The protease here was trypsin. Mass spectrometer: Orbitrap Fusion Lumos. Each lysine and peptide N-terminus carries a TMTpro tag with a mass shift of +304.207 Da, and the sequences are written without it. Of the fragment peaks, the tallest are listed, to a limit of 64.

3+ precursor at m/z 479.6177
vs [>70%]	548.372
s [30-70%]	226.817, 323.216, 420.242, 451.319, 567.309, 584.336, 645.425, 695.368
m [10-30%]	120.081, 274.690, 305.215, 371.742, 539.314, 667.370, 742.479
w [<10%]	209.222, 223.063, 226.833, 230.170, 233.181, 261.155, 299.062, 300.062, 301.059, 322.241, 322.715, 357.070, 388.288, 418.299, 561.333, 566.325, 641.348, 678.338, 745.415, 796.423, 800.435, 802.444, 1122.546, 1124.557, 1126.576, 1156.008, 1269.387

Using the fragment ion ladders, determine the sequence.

The 3+ precursor at m/z 479.6177 corresponds to a neutral mass of 1435.831 Da.

Here is the y series, read from the C-terminus and starting from water plus a proton (19.018):
y1 451.319: +432.301 = K(+304.21)
y2 548.372: +97.053 = P
y3 645.425: +97.053 = P
y4 742.479: +97.054 = P
Subtracting the last y ion from MH+: 694.36 = unidentified residues

b series, read from the N-terminus, starting from a proton (1.007):
b1 420.242: +419.235 = D with the terminal +304.21
b2 567.309: +147.067 = F
b3 695.368: +128.059 = Q

The spectrum is assigned to DFQPPPK, calculated mass 1435.832 Da.

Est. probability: 99%
What each peak is: {"120.081": "imm. F", "274.690": "y2^2", "305.215": "whole tag", "323.216": "y3^2", "371.742": "y4^2", "420.242": "b1", "451.319": "y1", "539.314": "a2", "548.372": "y2", "567.309": "b2", "645.425": "y3", "667.370": "a3", "678.338": "b3-NH3", "695.368": "b3", "742.479": "y4"}